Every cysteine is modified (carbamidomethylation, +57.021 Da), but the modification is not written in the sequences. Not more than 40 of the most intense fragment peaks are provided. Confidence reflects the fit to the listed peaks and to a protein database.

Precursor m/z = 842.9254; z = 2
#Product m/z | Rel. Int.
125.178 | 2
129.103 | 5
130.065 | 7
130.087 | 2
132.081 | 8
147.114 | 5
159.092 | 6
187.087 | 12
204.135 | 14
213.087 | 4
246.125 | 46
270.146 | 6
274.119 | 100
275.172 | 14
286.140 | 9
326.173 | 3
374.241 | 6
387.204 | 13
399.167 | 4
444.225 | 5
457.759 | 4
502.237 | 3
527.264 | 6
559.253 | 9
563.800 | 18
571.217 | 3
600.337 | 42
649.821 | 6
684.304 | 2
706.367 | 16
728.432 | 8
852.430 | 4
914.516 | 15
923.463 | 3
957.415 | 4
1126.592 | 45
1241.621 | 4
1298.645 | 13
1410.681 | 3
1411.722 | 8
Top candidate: SWLGDPDWKPEVAGK, probability 0.99
Chemical formula: C78H113N19O23 | Mass error: +6.3 ppm | Matched intensity: 90% | Cleavages seen: 11 of 14 | Protein: phosphoenolpyruvate carboxykinase (GTP) (NEMVEDRAFT_v1g166171, A7S417) | Protein's organism: Nematostella vectensis | Precursor neutral mass: 1683.836 Da | Order not fixed by the main ion series: S1-W2, P6-D7, P10-E11
Assigned peaks:
147.11  y_1
204.14  y_2
275.17  y_3
374.24  y_4
600.34  y_6
728.43  y_7
914.52  y_8
457.76  y_8^2
1126.59  y_10
563.80  y_10^2
1241.62  y_11
1298.65  y_12
649.82  y_12^2
1411.72  y_13
706.37  y_13^2
274.12  b_2
387.20  b_3
444.23  b_4
559.25  b_5
957.42  b_8
1410.68  b_12
129.10  y_1-H2O
130.09  y_1-NH3
246.13  a_2
213.09  internal DP
286.14  internal LGD
326.17  internal PEV
399.17  internal PDW
527.26  internal PDWK
159.09  imm W

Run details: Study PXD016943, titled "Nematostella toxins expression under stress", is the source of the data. Sample from Nematostella vectensis. Sample details: material: whole polyps (3 females pooled); strain: North Carolina population; treatment: control (20 °C, normal conditions). Peptides were produced with trypsin as the protease. Spectra were acquired by HCD fragmentation; the instrument was Q Exactive.